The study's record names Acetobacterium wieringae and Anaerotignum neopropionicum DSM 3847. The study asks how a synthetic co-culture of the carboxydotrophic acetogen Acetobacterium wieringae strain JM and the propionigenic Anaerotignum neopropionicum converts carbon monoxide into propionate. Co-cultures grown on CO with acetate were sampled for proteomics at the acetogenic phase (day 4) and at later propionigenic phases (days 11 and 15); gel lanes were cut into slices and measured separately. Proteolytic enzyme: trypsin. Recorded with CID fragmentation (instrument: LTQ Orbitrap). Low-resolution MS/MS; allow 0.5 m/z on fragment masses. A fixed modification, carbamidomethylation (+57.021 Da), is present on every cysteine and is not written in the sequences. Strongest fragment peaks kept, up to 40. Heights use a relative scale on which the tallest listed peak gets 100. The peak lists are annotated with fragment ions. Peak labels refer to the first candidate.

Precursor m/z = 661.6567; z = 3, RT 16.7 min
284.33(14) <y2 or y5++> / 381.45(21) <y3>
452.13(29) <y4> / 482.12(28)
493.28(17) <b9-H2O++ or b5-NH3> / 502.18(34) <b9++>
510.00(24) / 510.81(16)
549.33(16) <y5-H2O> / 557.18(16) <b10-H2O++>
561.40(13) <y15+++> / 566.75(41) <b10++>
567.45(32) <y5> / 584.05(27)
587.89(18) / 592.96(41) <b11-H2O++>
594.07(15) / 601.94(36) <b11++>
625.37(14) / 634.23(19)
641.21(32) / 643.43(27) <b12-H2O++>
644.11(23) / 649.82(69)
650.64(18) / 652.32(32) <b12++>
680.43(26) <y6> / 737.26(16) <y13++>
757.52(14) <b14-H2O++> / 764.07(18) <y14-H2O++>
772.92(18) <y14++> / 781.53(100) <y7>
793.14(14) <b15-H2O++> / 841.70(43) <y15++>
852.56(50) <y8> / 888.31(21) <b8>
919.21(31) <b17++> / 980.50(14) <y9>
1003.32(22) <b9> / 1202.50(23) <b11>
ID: TTVHAYTNDQATLDAPHK, probability 0.99
Modifications: none
Molecular formula: C85H131N25O30
Theoretical neutral mass: 1981.9494 Da
Mass error: -0.6 ppm
Backbone bonds with an ion: 12 of 17
Source protein: Glyceraldehyde-3-phosphate dehydrogenase (gap, A0A5D0WNV3)
Precursor neutral mass: 1981.948 Da
Specificity: one end was not made by the enzyme